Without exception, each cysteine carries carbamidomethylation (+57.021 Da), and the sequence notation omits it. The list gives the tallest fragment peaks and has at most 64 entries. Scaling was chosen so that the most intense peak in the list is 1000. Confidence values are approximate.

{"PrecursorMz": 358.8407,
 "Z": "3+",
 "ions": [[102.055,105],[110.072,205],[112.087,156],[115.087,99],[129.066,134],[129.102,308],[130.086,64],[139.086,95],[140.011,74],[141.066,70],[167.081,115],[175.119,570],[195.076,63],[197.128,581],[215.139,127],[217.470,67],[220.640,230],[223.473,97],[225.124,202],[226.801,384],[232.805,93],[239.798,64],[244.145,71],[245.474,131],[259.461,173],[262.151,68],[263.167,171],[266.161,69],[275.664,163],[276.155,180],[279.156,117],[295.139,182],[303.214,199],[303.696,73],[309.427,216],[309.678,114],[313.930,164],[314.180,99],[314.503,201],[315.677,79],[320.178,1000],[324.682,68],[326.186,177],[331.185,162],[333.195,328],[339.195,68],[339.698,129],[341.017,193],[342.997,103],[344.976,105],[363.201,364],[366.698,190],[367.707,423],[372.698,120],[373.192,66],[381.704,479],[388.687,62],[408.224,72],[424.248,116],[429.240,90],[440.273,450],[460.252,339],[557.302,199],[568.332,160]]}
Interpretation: ELS[Phospho]PQHKR
Posterior probability: 99%
Mods: phosphorylation on S3; Mass error: -1.5 ppm; From protein: Leucine zipper protein 1 (LUZP1, Q86V48); Protein positions: 392-399; Organism: Homo sapiens; Neutral mass: 1073.500 Da; Order not shown by the fragments: E1-S3
Fragment matches: 175.119 is y1, 303.214 is y2, 440.273 is y3, 220.640 is y3^2, 568.332 is y4, 333.195 is y5^2, 276.155 is y4-17^2, 324.682 is y5-17^2, 367.707 is y6-98^2, 424.248 is y7-98^2, 225.124 is b2-18, 102.055 is a1, 215.139 is a2, 326.186 is precursor-98^3, 110.072 is imm(H), 112.087 is imm(R-17)

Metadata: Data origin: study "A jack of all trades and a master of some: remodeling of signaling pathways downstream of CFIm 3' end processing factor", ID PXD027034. Species of origin: Homo sapiens. Recorded for this sample: material: cultured cells (cell line). Note that the instrument was Q Exactive HF.